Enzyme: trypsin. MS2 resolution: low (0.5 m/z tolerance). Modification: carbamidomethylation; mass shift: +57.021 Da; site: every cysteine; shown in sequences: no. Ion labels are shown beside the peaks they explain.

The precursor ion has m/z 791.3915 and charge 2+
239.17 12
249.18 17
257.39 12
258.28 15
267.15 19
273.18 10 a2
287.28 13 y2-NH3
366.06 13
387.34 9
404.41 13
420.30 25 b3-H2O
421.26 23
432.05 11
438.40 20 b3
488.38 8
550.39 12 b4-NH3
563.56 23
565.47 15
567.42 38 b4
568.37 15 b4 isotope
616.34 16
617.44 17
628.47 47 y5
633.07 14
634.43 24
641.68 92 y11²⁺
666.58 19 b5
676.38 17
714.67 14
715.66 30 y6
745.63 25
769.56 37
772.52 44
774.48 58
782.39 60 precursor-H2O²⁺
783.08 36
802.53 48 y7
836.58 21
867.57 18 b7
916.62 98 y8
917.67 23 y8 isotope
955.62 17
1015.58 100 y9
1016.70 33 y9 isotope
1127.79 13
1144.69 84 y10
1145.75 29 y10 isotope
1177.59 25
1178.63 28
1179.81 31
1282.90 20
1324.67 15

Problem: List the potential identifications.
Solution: NWHEVNSSPVKER
ID confidence: almost certain
Other possibilities: none

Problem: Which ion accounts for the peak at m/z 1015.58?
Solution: The m/z 1015.58 peak is y9, meaning the last 9 residues (VNSSPVKER), charge 1+.

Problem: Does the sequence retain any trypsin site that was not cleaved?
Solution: The number of missed sites is 1: after K11.

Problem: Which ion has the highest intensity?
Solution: The peak at m/z 1015.58 belongs to y9, i.e. the last 9 residues (VNSSPVKER), charge 1+.